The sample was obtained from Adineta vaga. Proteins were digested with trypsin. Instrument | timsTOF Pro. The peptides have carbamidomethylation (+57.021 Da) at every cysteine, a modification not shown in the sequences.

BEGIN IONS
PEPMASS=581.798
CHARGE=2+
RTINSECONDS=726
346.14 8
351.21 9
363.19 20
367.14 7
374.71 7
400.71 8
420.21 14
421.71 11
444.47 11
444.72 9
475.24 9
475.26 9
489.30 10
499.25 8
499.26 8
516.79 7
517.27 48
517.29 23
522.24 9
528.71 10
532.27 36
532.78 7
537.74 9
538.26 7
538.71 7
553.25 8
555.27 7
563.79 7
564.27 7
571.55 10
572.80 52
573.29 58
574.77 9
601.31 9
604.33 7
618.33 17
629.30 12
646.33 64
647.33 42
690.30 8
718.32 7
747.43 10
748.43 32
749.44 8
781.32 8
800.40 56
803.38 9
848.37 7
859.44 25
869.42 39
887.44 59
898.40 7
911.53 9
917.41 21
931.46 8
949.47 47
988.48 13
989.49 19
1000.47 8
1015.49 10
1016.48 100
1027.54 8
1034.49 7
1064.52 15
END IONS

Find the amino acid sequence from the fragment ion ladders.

With m/z 581.798 and charge 2+, the precursor has a neutral mass of 1161.581 Da.

y ladder (C-terminus first), start = water + proton (19.018):
y(n) 363.19: +344.17 = a gap, not read here
y(n) 420.21: +57.02 = G
y(n) 517.27: +97.06 = P
y(n) 949.47: +432.20 = a gap, not read here
End of the y ladder to MH+: 213.12 = tentatively G + R, or N + V, order unknown

b series, read from the N-terminus, beginning at a proton (1.007):
b(n) 517.29: +516.28 = a gap, not read here
b(n) 646.33: +129.04 = E
b(n) 800.40: +154.07 = tentatively G + P, order unknown
b(n) 887.44: +87.04 = S
b(n) 1016.48: +129.04 = E
Delta mass, final b ion to full peptide (MH+ minus water): 128.10 = K

b 517.29 plus y 949.47 differs from the neutral mass plus two protons by 303.16 = tentatively F + R, order unknown

That gives [gap 213.12][gap 303.16]EPGSEK; these steps do not settle the rest.

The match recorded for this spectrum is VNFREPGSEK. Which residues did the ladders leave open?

213.12 Da is VN, whose residues add up to 213.111.
303.16 Da is FR, whose residues add up to 303.170.
Calculated mass 1161.578 Da; observed 1161.581 Da.

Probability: 0.99
Fragment matches:
- y3, 363.19
- b7++, 400.71
- y4, 420.21
- y8++, 475.24
- a4, 489.30
- y5-H2O, 499.25
- y5, 517.27
- b4, 517.29
- y9++, 532.27
- precursor-H2O++, 572.80
- precursor-NH3++, 573.29
- b5-NH3, 629.30
- b5, 646.33
- b7, 800.40
- a8, 859.44
- b8-H2O, 869.42
- b8, 887.44
- y8-H2O, 931.46
- y8, 949.47
- b9, 1016.48